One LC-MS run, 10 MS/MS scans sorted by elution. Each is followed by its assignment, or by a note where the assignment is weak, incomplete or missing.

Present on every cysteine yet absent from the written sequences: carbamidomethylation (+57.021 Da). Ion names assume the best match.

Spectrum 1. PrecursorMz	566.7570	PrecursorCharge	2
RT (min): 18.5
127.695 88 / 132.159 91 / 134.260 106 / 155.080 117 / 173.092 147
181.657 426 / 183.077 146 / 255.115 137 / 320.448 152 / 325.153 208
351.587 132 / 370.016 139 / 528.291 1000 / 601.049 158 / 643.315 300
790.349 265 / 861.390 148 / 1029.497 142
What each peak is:
y4 528.29
y5 643.32
y6 790.35
b4-18 325.15
y7 861.39
a2 173.09
b2-18 183.08
Candidate peptides:
1. EAAAM[Oxidation]DPQQR [probable]
Calculated mass: 1131.4979 Da
Order not shown by the fragments: E1-A3, P7-R10

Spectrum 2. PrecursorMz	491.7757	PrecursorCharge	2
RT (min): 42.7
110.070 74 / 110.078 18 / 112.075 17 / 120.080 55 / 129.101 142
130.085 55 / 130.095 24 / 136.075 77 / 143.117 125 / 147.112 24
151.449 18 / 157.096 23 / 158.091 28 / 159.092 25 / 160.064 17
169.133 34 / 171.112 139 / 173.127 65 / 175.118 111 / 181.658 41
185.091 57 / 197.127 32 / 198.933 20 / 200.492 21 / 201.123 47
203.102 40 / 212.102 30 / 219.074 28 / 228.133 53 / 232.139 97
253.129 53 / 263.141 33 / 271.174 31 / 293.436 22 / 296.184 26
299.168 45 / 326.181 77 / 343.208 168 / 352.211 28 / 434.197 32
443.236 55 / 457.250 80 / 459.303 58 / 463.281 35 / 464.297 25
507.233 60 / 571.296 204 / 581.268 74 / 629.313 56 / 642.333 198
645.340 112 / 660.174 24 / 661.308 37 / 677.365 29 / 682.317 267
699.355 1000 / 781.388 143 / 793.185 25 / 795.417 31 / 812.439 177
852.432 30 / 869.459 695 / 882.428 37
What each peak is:
y7 699.36
y9 869.46
y5 571.30
y6 642.33
y8 812.44
y3 343.21
b2 171.11
a2 143.12
y1 175.12
y4 457.25
y3-17 326.18
internal GLG 228.13
y8-17 795.42
y9-17 852.43
internal NP 212.10
y1-17 158.09
Candidate peptides:
1. IGLGANNPAR [confident]
Calculated mass: 981.5356 Da
Protein match: Exopolysaccharide phosphotransferase CpsY (cpsY, P9WGD1)
Position in protein: 352-361
Taxon: Mycobacterium tuberculosis
Order not shown by the fragments: P8-A9

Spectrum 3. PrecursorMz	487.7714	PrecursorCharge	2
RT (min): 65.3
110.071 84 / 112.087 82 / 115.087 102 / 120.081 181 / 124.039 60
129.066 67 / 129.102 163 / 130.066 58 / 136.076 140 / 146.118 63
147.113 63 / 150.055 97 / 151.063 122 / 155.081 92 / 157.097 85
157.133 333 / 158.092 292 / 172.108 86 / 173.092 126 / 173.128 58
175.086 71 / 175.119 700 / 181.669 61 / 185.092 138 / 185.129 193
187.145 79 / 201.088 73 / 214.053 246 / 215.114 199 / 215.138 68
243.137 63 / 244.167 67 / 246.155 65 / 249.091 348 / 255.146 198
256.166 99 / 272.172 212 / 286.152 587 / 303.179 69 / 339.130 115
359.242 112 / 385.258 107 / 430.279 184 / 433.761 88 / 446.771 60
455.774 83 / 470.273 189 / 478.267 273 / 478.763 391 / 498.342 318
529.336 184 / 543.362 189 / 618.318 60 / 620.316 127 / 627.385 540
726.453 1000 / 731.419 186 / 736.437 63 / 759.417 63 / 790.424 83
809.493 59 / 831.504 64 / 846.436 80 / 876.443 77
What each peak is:
y6 726.45
y1 175.12
y5 627.39
p-18^2+ 478.76
b2 249.09
y4 498.34
y1-17 158.09
y2 272.17
y2-17 255.15
b2-64 185.09
y3 385.26
p-64^2+ 455.77
Imm-R-17 112.09
y7-64 809.49
Candidate peptides:
1. TM[Oxidation]VELLPR [confident]
Calculated mass: 973.5267 Da
Protein match: Carboxylic acid reductase (car, Q50631)
Position in protein: 75-82
Taxon: Mycobacterium tuberculosis
Order not shown by the fragments: T1-M2

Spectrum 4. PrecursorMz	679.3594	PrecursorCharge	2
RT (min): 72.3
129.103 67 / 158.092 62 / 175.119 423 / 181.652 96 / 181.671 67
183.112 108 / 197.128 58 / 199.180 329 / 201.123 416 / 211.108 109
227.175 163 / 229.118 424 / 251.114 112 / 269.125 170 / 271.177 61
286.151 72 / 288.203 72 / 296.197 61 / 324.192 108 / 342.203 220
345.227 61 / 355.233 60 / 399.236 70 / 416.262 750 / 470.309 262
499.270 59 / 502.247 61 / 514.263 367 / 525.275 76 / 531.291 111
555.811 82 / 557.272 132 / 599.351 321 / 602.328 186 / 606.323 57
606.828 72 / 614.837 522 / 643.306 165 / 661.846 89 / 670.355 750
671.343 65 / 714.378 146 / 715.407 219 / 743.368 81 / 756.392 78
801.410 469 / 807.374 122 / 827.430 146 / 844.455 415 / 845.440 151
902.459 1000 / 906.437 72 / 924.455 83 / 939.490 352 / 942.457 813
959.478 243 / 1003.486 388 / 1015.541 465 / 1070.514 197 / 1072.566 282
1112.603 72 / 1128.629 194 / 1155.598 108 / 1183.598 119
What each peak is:
b8 942.46
y3 416.26
p-18^2+ 670.36
y10^2+ 614.84
y1 175.12
y7 844.46
b4 514.26
y9 1072.57
y8 959.48
y6 715.41
b9 1070.51
y5 602.33
b2-17 269.13
b5 643.31
b7 827.43
b10 1183.60
y4 531.29
a10 1155.60
b6 756.39
b2 286.15
y2 288.20
y10-17^2+ 13C 606.83
b3 399.24
y1-17 158.09
y2-17 271.18
y10-17^2+ 606.32
Candidate peptides:
1. ERLDELADQLR [confident]
Calculated mass: 1356.6997 Da
Protein match: Possible ketoacyl reductase (Rv1544, Q10782)
Position in protein: 44-54
Taxon: Mycobacterium tuberculosis
Order not shown by the fragments: none
Likely co-fragmented peptide: EVLLTSDEPVVR/2 at m/z 678.87, with b2 229.12, b3 342.20, y4 470.31, y5 599.35, y6 714.38, y7 801.41, y8 902.46, y9 1015.54, y10 1128.63

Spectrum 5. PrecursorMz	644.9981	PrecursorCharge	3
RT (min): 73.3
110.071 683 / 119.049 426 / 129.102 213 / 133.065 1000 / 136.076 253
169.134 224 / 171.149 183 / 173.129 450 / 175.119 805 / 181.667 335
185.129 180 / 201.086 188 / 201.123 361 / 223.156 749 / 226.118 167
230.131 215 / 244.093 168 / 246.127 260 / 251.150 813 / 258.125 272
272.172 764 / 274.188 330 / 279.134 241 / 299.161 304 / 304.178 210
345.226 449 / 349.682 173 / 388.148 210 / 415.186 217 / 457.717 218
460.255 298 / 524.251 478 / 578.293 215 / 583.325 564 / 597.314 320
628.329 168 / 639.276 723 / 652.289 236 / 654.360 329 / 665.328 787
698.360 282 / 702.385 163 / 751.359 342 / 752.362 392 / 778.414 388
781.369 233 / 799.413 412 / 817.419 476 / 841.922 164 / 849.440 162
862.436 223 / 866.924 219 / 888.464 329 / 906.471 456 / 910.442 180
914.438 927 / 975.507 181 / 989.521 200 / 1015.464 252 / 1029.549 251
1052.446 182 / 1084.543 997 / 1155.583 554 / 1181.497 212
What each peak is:
y10 1084.54
y8 914.44
b2 251.15
y1 175.12
b6 665.33
a2 223.16
Imm-H 110.07
y11 1155.58
b9 906.47
y3 345.23
y7 799.41
b7 778.41
b9-18 888.46
y5 597.31
y5^2+ 299.16
y4 460.26
y6 698.36
y8^2+ 457.72
internal AEVD 415.19
y11^2+ 578.29
b3-18 304.18
internal AE 201.09
internal LA 185.13
y6^2+ 349.68
b4^2+ 226.12
y16^2+ 841.92
b8 849.44
Candidate peptides:
1. HLAEVDLAGLDTTHDVAR [confident]
Calculated mass: 1931.9701 Da
Protein match: Probable amino acid decarboxylase (adi, I6X4K0)
Position in protein: 39-56
Taxon: Mycobacterium tuberculosis
Order not shown by the fragments: H1-L2, A3-E4, V5-D6, V16-A17

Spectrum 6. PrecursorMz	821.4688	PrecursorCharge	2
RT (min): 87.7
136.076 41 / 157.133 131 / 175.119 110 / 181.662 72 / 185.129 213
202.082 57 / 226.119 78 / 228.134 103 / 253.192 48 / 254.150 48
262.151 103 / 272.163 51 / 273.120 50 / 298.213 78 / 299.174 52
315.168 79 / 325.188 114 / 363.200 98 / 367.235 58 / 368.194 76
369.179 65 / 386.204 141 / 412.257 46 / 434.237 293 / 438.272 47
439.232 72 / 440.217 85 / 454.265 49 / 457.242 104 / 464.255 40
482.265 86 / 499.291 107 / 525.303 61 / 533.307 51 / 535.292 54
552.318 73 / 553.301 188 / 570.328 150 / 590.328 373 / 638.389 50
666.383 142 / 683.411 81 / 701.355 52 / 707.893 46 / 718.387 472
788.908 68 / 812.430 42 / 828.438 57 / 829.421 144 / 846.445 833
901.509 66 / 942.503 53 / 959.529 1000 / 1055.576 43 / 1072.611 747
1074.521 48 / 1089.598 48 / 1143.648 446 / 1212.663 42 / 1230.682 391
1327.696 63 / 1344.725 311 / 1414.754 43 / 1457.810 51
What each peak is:
y9 959.53
y8 846.45
y10 1072.61
y7 718.39
y11 1143.65
y12 1230.68
y6 590.33
y13 1344.73
y4 434.24
b2 185.13
b6-17 553.30
b6 570.33
y8-17 829.42
b7-17 666.38
internal ALNS 386.20
a2 157.13
y1 175.12
b5 499.29
y2 262.15
internal LN 228.13
y3 363.20
b5-17 482.27
b7 683.41
internal LNS 315.17
b3 298.21
b6-18 552.32
y13-17 1327.70
y8-18 828.44
internal NS 202.08
y9-17 942.50
y7-17 701.36
internal ALN 299.17
internal SAL 272.16
y5 533.31
y14 1457.81
internal NSA 273.12
internal SAL-18 254.15
b4 412.26
y12-18 1212.66
Candidate peptides:
1. LALNSALLQQGVATSR [confident]
Calculated mass: 1640.9210 Da
Protein match: Possible enoyl-CoA hydratase EchA4 (Enoyl hydrase) (Unsaturated acyl-CoA hydratase) (Crotonase) (echA4, I6Y8F2)
Position in protein: 248-263
Taxon: Mycobacterium tuberculosis
Order not shown by the fragments: L1-A2

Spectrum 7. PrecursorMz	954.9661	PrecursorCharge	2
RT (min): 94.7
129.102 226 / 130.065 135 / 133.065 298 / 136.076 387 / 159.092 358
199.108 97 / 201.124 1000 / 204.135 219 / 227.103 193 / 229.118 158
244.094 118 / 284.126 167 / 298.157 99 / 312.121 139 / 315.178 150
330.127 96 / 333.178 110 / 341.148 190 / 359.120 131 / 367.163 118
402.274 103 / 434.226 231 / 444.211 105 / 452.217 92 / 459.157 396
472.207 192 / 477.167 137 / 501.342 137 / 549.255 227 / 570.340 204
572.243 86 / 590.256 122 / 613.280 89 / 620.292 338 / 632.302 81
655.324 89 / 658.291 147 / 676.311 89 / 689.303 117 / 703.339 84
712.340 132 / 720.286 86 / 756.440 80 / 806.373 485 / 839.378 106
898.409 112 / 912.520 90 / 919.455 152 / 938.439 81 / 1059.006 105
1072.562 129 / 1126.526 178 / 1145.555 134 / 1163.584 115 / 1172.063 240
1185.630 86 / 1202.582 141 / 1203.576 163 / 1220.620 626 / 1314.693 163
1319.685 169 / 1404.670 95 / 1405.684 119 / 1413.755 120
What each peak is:
y13 1220.62
b4-18 459.16
y1-18 129.10
y14 1319.69
b3-18 312.12
y5 501.34
b4 477.17
b5 590.26
y4 402.27
b3 330.13
b5-18 572.24
Candidate peptides:
1. EEAM[Oxidation]LVGGSCGMAVVAALK [probable]
Calculated mass: 1907.9155 Da
Protein match: Probable cystathionine beta-synthase Rv1077 (cbs, P9WP51)
Position in protein: 261-279
Taxon: Mycobacterium tuberculosis
Order not shown by the fragments: E1-A3, G7-V14, A16-K19

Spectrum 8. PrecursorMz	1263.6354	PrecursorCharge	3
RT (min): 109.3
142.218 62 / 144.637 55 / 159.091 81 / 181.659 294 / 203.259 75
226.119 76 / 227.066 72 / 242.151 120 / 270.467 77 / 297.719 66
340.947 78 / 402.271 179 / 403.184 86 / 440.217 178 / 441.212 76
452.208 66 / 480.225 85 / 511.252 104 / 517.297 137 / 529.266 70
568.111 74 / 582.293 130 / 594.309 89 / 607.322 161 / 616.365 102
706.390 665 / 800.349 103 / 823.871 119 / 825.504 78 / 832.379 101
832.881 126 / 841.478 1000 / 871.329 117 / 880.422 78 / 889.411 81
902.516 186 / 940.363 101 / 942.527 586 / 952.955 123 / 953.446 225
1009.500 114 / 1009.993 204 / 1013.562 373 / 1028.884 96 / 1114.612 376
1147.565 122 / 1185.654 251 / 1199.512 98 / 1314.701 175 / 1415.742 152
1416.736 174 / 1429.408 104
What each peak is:
y8 841.48
b7 706.39
y9 942.53
y11 1114.61
y10 1013.56
y12 1185.65
b19^2+ 13C 1009.99
b9 902.52
y4 402.27
internal PQVD 440.22
y13 1314.70
y14 13C 1416.74
b6 607.32
y14 1415.74
y5 517.30
internal PQVDAA 582.29
b16^2+ 13C 832.88
b18^2+ 952.96
internal LQ 242.15
b19^2+ 1009.50
internal PQVDA 511.25
y6 616.37
b16^2+ 832.38
internal TEAT 403.18
Imm-W 159.09
internal PQ 226.12
Candidate peptides:
1. ILADHGVPVEDADEDSLQLLGWTEATATPQVDAALK [probable]
Calculated mass: 3787.8792 Da
Protein match: Uncharacterized protein (Rv1894c, O07738)
Position in protein: 104-139
Taxon: Mycobacterium tuberculosis
Order not shown by the fragments: I1-G6, P8-V9, E10-S16, L17-Q18, L20-W22, P29-Q30, A33-K36

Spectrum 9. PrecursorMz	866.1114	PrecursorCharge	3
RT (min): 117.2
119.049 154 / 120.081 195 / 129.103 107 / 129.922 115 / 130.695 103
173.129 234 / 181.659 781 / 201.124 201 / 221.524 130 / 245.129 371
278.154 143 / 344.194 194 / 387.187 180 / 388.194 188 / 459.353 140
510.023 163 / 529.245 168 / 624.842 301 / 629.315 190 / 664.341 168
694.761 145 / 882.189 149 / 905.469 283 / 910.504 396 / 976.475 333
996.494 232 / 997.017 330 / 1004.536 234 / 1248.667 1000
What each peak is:
y11 1248.67
internal PF 245.13
b10 976.48
y11^2+ 624.84
y8 905.47
y9 1004.54
a2 173.13
b2 201.12
Imm-F 120.08
b4 387.19
y6 664.34
y2 278.15
y1-18 129.10
Candidate peptides:
1. TVGELFGSGQMQLPFVLQSAEVMK [probable]
Calculated mass: 2595.3077 Da
Protein match: Methionine synthase (metH, O33259)
Position in protein: 687-710
Taxon: Mycobacterium tuberculosis
Order not shown by the fragments: T1-V2, G3-E4, L5-Q10, M11-L13, P14-F15, L17-Q18, S19-V22, M23-K24

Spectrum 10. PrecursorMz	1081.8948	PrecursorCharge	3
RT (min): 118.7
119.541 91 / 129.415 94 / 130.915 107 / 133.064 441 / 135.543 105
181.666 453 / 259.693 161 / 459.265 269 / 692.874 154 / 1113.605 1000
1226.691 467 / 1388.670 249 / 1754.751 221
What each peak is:
y10 1113.61
y11 1226.69
y4 459.27
b13 1388.67
Candidate peptides:
1. YSEAAVEHLFAVASGLDSAVIGEQQVLGQVR [possible]

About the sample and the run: Species of origin: Mycobacterium tuberculosis H37Rv. The proteins had been digested by trypsin. The measurements were made on Orbitrap Eclipse.